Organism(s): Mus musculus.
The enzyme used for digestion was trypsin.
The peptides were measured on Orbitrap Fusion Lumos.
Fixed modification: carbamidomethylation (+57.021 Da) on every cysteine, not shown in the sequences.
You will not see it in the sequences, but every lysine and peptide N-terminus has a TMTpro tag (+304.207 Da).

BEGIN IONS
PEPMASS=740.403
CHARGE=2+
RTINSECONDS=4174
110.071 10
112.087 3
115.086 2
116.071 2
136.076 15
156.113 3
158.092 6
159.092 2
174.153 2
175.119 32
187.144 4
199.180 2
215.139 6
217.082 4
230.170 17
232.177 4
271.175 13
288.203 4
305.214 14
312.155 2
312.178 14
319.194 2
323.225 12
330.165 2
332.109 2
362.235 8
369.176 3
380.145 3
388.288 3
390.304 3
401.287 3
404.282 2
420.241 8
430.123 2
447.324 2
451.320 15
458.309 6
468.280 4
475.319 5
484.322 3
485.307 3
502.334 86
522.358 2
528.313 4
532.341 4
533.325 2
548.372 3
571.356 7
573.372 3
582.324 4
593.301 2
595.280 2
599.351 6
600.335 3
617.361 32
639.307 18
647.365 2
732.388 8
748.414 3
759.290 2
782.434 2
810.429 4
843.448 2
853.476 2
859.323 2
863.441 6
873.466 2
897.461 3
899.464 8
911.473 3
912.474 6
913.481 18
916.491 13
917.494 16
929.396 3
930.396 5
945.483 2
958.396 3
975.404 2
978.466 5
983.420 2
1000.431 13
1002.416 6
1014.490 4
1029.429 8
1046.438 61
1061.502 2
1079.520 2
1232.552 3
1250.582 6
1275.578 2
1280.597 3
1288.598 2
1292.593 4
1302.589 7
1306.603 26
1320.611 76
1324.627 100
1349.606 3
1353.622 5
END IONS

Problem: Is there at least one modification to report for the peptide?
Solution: Yes, this peptide carries deamidation on N7.

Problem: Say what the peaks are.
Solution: 112.087 (imm R-NH3) | 158.092 (y1-NH3) | 175.119 (y1) | 271.175 (y2-NH3) | 288.203 (y2) | 305.214 (tag ion) | 312.155 (int(N(deam)TL-H2O)) | 330.165 (int(N(deam)TL)) | 332.109 (int(TDD)) | 362.235 (b1) | 401.287 (y3) | 447.324 (a2) | 475.319 (b2) | 484.322 (y4-H2O) | 485.307 (y4-NH3) | 502.334 (y4) | 532.341 (b3) | 599.351 (y5-H2O) | 600.335 (y5-NH3) | 617.361 (y5) | 732.388 (y6) | 748.414 (b5) | 863.441 (b6) | 978.466 (b7) | 1061.502 (b8-H2O) | 1079.520 (b8)

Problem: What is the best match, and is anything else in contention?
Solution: GLGTDDN(deam)TLIR, probability 0.99

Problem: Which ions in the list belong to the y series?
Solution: y1, y2, y3, y4, y5 and y6.

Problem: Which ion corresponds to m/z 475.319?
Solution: The ion at m/z 475.319 is b2, corresponding to the first 2 residues (GL), charge 1+.

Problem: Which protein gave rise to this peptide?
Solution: Annexin A4 (Anxa4, P97429), residues 260 to 270.